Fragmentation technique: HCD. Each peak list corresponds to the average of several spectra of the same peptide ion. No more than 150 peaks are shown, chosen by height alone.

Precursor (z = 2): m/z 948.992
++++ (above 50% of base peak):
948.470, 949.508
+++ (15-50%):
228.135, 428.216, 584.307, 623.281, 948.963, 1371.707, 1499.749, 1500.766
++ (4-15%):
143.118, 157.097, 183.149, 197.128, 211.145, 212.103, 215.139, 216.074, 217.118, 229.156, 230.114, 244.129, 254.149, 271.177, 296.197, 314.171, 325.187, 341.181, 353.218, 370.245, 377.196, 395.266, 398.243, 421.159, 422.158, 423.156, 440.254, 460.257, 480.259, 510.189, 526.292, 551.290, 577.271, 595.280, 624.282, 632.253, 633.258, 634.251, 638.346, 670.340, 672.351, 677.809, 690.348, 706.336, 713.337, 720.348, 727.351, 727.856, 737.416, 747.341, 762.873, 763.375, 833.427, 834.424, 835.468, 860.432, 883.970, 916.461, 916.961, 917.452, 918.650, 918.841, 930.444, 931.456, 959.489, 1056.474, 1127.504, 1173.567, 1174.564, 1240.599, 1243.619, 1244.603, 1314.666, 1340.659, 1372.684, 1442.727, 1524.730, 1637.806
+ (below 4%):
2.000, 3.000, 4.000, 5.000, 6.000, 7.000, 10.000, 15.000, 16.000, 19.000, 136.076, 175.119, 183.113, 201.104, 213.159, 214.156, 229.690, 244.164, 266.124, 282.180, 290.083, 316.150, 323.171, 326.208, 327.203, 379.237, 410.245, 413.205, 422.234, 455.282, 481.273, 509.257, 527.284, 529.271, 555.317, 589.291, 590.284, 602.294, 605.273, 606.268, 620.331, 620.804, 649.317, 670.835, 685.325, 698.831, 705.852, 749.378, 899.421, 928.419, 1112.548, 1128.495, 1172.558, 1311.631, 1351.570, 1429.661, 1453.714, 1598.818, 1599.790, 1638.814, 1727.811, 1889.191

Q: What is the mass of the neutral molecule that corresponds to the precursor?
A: Using (m/z − 1.00728) × 2, the mass is 1895.969 Da.

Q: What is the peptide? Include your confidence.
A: VGAAVGAGAGNEERVDALVAA - almost certain, 99%

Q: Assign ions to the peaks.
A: 1243.619 [y12] | 1314.666 [y13] | 1371.707 [y14] | 1442.727 [y15] | 1499.749 [y16] | 1598.818 [y17] | 157.097 [b2] | 228.135 [b3] | 398.243 [b5] | 526.292 [b7] | 620.331 [b14(2+)] | 1453.714 [b16] | 727.351 [b16(2+)] | 1524.730 [b17] | 762.873 [b17(2+)] | 1637.806 [b18] | 649.317 [y13-NH3(2+)] | 713.337 [y15-NH3(2+)] | 860.432 [b19-NH3(2+)] | 370.245 [a5] | 727.856 [b16(2+) isotope] | 763.375 [b17(2+) isotope] | 1244.603 [y12 isotope] | 1500.766 [y16 isotope] | 1638.814 [b18 isotope]

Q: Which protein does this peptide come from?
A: Inosine-5'-monophosphate dehydrogenase (guaB, P0ADG7), residues 220 to 240.